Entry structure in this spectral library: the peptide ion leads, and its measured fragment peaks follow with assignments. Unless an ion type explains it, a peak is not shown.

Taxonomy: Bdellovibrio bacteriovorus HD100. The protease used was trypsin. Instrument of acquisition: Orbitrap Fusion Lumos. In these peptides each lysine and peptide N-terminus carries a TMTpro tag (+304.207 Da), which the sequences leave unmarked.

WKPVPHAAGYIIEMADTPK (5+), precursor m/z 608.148
217.082 6 int(DT)
274.690 55 y2 2+
305.214 5 cleaved tag
318.111 6 int(MAD)
325.215 6 y3 2+
451.320 60 y1
451.948 23 b6 3+
462.301 17 b2 2+
475.627 27 b7 3+
499.305 27 b8 3+
518.312 93 b9 3+
548.372 91 y2
560.362 52 b4 2+
572.667 100 b10 3+
610.361 73 b11 3+
648.056 17 b12 3+
677.416 13 b6 2+
691.069 31 b13 3+
712.934 10 b7 2+
746.435 7 y4-H2O
748.455 10 b8 2+
764.443 7 y4
776.965 8 b9 2+
858.498 12 b10 2+
915.038 11 b11 2+
P(correct): 99%

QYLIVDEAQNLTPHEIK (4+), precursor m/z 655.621
136.075 13 imm. Y
215.102 6 int(VD)
235.118 11 int(PH)
243.108 4 int(QN)
245.076 9 int(DE)
267.108 4 int(HE)
316.113 4 int(DEA)
344.144 5 int(VDE)
364.160 6 int(PHE)
415.755 27 y4 2+
433.272 45 b1
451.319 37 y1
464.282 34 y5 2+
514.805 8 y6 2+
564.403 26 y2
568.340 10 a2
596.335 97 b2
628.367 7 y8 2+
681.425 11 a3
683.887 9 y9-NH3 2+
692.391 5 y9 2+
693.447 24 y3
709.419 100 b3
727.916 6 y10 2+
822.503 49 b4
830.504 14 y4
849.951 12 y12 2+
899.486 8 y13 2+
921.574 8 b5
927.556 61 y5
1028.603 9 y6
1036.596 5 b6
P(correct): 99%